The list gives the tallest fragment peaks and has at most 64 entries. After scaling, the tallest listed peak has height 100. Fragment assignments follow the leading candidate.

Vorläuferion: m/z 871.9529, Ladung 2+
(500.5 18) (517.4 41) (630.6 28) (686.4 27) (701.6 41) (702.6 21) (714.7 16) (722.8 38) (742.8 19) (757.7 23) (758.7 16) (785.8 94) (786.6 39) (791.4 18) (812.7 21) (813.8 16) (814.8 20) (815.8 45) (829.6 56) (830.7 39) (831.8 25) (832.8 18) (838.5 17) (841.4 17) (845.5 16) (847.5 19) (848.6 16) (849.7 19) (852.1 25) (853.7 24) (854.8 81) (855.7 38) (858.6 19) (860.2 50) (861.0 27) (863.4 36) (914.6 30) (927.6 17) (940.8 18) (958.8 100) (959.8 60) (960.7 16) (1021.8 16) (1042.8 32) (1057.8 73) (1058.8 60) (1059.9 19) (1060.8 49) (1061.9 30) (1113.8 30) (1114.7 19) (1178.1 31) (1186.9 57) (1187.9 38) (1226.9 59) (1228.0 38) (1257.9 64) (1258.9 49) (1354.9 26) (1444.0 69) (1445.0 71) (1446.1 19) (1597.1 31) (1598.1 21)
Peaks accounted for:
| m/z | ion |
|---|---|
| 517.4 | y4 |
| 630.6 | y5 +I |
| 701.6 | y6 +A |
| 829.6 | y7 +Q |
| 958.8 | y8 +E |
| 1057.8 | y9 +V |
| 1186.9 | y10 +E |
| 1257.9 | y11 +A |
| 1444.0 | y13 +GE |
| 722.8 | y13^2 |
| 815.8 | y14^2 +W |
| 686.4 | b6 |
| 914.6 | b8 +VE |
| 1042.8 | b9 +Q |
| 1113.8 | b10 +A |
| 1226.9 | b11 +I |
| 1354.9 | b12 +Q |
| 1597.1 | b14 +EL |
| 500.5 | y4-NH3 |
| 812.7 | y7-NH3 |
| 940.8 | y8-H2O |
| 863.4 | precursor-H2O^2 |
| 702.6 | y6 isotope |
| 959.8 | y8 isotope |
| 1058.8 | y9 isotope |
| 1114.7 | b10 isotope |
| 1187.9 | y10 isotope |
| 1228.0 | b11 isotope |
| 1258.9 | y11 isotope |
| 1445.0 | y13 isotope |
| 1598.1 | b14 isotope |
Peptide call: LWGEAEVEQAIQELK
ID confidence: 99%
Modified residues: none | Monoisotopic mass: 1741.8887 Da | Bond coverage: 12 of 14 | Taxon: Selaginella moellendorffii

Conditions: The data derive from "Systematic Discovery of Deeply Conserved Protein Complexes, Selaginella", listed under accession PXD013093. Sample origin: Selaginella moellendorffii. Experimental condition: run type: fraction series; material: green tissue; extract: native protein extract, size exclusion chromatography; fraction: SEC fraction 20. The digesting enzyme was trypsin. The instrument was Orbitrap Fusion Lumos. Fragment masses are of low resolution, good to about 0.5 m/z.